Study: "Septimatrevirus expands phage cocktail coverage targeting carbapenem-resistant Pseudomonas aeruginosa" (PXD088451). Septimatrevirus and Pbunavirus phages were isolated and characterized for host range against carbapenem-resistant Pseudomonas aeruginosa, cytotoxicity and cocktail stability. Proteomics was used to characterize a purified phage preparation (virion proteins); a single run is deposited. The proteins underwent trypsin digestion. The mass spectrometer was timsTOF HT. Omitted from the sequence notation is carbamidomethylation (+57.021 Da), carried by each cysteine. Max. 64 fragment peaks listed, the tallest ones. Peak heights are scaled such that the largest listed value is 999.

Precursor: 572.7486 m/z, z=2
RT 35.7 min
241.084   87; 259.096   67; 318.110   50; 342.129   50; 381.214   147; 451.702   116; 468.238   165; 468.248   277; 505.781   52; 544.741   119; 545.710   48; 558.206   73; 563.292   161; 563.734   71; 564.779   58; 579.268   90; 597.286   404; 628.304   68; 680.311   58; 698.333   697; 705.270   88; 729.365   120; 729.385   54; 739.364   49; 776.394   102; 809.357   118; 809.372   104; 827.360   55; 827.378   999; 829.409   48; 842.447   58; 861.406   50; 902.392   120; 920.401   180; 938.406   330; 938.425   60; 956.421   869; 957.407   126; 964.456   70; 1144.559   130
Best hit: GMEETESFSK (prob. 99%)
Formula: C47H73N11O20S
Precursor error: +6.3 ppm
Matched intensity: 61%
Bond coverage: 6 of 9
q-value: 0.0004
Order not shown by the fragments: G1-M2, F8-K10
Fragment annotation: 318.11 b3, 381.21 y3, 468.25 y4, 563.73 precursor-H2O++, 579.27 y5-H2O, 597.29 y5, 698.33 y6, 809.37 y7-H2O, 827.38 y7, 938.41 y8-H2O, 956.42 y8